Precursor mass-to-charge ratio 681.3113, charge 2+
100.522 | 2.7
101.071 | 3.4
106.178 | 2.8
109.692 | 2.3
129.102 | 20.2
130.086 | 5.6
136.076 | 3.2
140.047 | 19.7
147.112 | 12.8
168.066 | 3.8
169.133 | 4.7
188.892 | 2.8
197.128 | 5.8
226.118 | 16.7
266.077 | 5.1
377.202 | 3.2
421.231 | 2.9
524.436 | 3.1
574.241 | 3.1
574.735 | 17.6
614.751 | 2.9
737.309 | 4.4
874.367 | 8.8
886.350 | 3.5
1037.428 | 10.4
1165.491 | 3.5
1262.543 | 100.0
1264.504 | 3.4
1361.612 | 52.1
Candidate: VPQYHC(cam)AETEK
Est. probability: 0.99
Could also be: none close
Mods: carbamidomethylation on C6; Elemental formula: C58H88N16O20S; Share of listed intensity explained: 83%; Bonds covered: 7 of 10; Observed mass: 1360.608 Da
Assignments:
- imm(Q), 101.071
- y1-H2O, 129.102
- y1-NH3, 130.086
- imm(Y), 136.076
- y1, 147.112
- a2, 169.133
- b2, 197.128
- internal PQ, 226.118
- y3, 377.202
- y9-H2O++, 574.241
- y9-NH3++, 574.735
- y6, 737.309
- y7, 874.367
- y8, 1037.428
- y9, 1165.491
- y10, 1262.543
- p, 1361.612

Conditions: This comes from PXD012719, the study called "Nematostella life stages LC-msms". Organism(s): Nematostella vectensis. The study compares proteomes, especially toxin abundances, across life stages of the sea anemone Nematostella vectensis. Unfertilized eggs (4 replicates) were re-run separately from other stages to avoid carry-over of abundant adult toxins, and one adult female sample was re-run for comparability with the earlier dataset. The enzyme used for digestion was trypsin. Acquisition instrument: Q Exactive. Peaks come from MaxQuant's processed lists, in which most multiply charged fragments are given as 1+.